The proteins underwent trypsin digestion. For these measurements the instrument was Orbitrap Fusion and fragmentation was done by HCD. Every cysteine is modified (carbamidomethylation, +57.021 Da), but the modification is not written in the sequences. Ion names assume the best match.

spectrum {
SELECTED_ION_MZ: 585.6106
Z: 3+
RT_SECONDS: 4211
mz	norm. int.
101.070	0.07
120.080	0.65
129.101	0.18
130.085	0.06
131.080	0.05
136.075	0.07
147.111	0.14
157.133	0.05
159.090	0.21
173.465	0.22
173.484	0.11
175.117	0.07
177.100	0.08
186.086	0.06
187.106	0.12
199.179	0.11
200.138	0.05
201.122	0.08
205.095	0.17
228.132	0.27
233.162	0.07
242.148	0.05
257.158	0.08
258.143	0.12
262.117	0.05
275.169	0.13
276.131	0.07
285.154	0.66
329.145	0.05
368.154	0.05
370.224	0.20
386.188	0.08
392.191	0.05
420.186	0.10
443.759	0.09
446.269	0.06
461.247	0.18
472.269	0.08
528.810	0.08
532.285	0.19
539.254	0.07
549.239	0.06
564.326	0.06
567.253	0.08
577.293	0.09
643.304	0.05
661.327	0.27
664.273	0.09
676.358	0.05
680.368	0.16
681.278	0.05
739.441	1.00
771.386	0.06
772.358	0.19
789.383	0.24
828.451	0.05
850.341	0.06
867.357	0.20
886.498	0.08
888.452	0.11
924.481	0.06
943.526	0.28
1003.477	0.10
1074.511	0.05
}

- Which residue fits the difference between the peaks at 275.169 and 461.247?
  That is a gap of 186.078, so it matches tryptophan (W) (residue mass 186.079).

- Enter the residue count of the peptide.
  It has 16 residues.

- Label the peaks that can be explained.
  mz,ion
147.111,y_1
275.169,y_2
461.247,y_3
532.285,y_4
661.327,y_5
789.383,y_6
888.452,y_7
1003.477,y_8
1074.511,y_9
205.095,b_2
276.131,b_3
420.186,b_5
567.253,b_6
867.357,b_9
129.101,y_1-H2O
130.085,y_1-NH3
257.158,y_2-H2O
258.143,y_2-NH3
772.358,y_6-NH3
386.188,y_6-H2O++
549.239,b_6-H2O
664.273,b_7-NH3
177.100,a_2
392.191,a_5
539.254,a_6
186.086,internal NA
200.138,internal VQ-CO
228.132,internal VQ
262.117,internal FN
329.145,internal QEA
101.070,Imm-Q
120.080,Imm-F
159.090,Imm-W

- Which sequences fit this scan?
  FGASGFNADVQEAWQK
Probability: 99%

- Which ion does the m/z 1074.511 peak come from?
  The ion y_9 gives the peak at m/z 1074.511; it corresponds to the last 9 residues (ADVQEAWQK), charge 1+.

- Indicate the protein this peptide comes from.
  Hemoglobin subunit beta-like protein (ROHU_017594, A0A498MT06), residues 119 to 134.